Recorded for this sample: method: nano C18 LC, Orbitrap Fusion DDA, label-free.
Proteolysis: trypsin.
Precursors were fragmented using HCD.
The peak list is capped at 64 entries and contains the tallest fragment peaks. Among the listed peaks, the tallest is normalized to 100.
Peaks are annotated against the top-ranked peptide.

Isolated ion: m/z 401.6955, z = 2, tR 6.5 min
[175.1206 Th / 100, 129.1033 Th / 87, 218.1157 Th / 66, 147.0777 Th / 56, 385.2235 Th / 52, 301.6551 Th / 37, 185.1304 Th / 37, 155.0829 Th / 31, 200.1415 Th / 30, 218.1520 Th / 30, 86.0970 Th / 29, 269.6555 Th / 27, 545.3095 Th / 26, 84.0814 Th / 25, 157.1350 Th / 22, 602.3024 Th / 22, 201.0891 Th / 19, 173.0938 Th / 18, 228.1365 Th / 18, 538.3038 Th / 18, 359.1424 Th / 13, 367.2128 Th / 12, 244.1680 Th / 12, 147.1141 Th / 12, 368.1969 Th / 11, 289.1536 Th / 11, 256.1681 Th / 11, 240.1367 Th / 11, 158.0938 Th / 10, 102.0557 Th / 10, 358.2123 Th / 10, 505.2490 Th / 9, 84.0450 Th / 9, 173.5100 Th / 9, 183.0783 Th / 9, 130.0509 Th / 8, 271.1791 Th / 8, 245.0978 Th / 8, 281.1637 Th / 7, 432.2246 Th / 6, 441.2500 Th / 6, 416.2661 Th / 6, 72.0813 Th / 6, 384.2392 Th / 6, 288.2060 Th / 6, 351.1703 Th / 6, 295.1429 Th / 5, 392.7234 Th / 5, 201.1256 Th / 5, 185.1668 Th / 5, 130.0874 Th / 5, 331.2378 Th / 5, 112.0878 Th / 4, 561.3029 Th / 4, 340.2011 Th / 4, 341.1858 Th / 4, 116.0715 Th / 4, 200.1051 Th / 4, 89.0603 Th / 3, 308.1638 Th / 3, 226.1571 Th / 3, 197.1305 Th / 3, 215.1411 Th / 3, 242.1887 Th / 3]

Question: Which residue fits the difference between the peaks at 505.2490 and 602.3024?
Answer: It works out to 97.0534, which fits proline (P) (residue mass 97.0528).

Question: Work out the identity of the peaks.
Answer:
y1 +K: 147.11
y2 +P: 244.17
y3 +N: 358.21
y4 +M[Oxidation]: 505.25
y5 +P: 602.30
y5^2: 301.66
b2 +EA: 201.09
y1-18: 129.10
y1-17: 130.09
y2-18: 226.16
y3-18: 340.20
y3-17: 341.19
y4-64: 441.25
y5-64: 538.30
y5-64^2: 269.66
b2-18: 183.08
a1: 102.06
a2: 173.09
Imm-E-18: 84.05
Imm-K-17: 84.08

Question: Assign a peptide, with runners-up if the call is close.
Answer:
1. EAPM[Oxidation]NPK	near certain, 99%

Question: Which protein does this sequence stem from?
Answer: Actin (ACT1, P60010), residues 107 to 113.

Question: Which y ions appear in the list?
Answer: y1, y2, y3, y4 and y5.

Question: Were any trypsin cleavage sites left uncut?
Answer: Missed sites: 0.